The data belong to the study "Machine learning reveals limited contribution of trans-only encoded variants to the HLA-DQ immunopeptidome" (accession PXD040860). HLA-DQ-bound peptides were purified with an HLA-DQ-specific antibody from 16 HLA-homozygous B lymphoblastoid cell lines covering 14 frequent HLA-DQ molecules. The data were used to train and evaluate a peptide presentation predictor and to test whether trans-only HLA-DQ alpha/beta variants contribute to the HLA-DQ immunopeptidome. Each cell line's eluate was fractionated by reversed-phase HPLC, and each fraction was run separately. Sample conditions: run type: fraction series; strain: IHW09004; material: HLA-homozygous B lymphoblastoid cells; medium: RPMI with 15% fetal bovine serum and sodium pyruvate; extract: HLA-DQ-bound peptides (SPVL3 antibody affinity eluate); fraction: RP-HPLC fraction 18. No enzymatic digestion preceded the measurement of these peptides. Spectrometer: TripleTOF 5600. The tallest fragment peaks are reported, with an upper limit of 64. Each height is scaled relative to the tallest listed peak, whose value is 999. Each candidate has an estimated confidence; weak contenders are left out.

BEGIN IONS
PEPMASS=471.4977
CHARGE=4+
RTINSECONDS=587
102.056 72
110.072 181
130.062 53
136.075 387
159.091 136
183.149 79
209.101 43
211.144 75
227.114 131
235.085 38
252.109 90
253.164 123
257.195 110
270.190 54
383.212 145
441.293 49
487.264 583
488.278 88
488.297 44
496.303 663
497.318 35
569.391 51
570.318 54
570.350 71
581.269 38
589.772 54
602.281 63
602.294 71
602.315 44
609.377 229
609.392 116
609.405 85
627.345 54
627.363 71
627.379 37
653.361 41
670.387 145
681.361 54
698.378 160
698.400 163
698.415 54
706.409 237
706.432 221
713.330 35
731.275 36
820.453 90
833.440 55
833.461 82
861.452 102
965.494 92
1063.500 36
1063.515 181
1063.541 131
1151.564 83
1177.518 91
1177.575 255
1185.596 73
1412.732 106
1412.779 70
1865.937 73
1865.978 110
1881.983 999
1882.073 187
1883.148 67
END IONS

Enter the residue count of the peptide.
Number of residues: 17.

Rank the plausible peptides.
- KRGVEGAYSDNPIIRHA | almost certain

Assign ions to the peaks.
227.11 → y2
383.21 → y3
496.30 → y4
609.38 → y5
706.43 → y6
820.45 → y7
1185.60 → y10
441.29 → b4
570.35 → b5
627.36 → b6
698.40 → b7
861.45 → b8
1063.52 → b10
1177.58 → b11
209.10 → y2-H2O
713.33 → y13-NH3++
681.36 → b7-NH3
833.46 → a8
102.06 → imm E
110.07 → imm H
136.08 → imm Y

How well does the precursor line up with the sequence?
The error is -10.2 ppm, given a calculated m/z of 471.5025.

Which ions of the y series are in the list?
y2, y3, y4, y5, y6, y7 and y10.

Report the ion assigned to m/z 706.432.
At m/z 706.432 the ion is y6, which denotes the last 6 residues (PIIRHA), charge 1+.